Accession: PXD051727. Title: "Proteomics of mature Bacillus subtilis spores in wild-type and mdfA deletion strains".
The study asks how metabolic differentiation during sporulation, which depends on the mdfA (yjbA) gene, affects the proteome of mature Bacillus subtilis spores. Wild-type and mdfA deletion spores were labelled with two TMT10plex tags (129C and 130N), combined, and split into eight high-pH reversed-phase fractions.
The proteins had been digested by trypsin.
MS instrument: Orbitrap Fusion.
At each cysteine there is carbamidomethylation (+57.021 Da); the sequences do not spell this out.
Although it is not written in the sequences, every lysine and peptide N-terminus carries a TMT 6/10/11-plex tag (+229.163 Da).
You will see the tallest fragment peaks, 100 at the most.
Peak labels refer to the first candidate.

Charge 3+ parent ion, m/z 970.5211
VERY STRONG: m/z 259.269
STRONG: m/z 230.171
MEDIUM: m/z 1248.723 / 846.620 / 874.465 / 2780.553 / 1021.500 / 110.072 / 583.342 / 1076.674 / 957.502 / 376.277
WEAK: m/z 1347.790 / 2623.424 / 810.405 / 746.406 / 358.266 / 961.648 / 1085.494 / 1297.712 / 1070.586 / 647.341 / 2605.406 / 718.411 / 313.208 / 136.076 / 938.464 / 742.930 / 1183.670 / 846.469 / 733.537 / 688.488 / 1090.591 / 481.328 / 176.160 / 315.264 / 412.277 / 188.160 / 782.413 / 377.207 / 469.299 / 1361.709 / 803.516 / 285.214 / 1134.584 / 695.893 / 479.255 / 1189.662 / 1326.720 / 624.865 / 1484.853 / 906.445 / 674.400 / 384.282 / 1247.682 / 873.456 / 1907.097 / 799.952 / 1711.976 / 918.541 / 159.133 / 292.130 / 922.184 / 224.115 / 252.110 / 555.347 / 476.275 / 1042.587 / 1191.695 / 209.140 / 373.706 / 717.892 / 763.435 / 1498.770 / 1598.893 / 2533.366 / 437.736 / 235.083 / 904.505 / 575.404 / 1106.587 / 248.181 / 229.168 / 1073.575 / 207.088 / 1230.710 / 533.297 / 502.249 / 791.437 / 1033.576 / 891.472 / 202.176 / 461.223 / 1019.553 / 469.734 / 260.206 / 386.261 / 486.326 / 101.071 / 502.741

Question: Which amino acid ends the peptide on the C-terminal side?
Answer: K, that is, lysine.

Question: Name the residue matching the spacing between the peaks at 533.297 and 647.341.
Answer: For a gap of 114.044, the match is asparagine (N), with residue mass 114.043.

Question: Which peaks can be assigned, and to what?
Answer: 101.071 Imm-Q, 110.072 Imm-H, 136.076 Imm-Y, 230.171 tag ion, 358.266 y1-H2O, 376.277 y1, 377.207 b1, 412.277 b2-CH4SO, 469.299 b3-CH4SO, 476.275 b2, 481.328 y4++, 533.297 b3, 583.342 b4-CH4SO, 624.865 y7++, 647.341 b4, 674.400 y8++, 733.537 y2, 742.930 y9++, 746.406 b5-CH4SO, 782.413 a5, 791.437 y10-NH3++, 799.952 y10++, 810.405 b5, 846.620 y3, 874.465 b6-CH4SO, 938.464 b6, 961.648 y4, 1021.500 b7-CH4SO, 1076.674 y5, 1085.494 b7, 1134.584 b8-CH4SO, 1191.695 y6, 1230.710 y7-H2O, 1248.723 y7, 1347.790 y8, 1361.709 b10-CH4SO, 1484.853 y9, 1498.770 b11-CH4SO, 1598.893 y10, 1711.976 y11, 2533.366 y18

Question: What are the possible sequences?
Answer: M(ox)VGNYQM(ox)LLNHVGDDDLKK
Reliability: 99%

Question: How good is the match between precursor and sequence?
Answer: +0.7 ppm, based on a calculated m/z of 970.5205.

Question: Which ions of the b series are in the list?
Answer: b1, b2, b3, b4, b5, b6 and b7.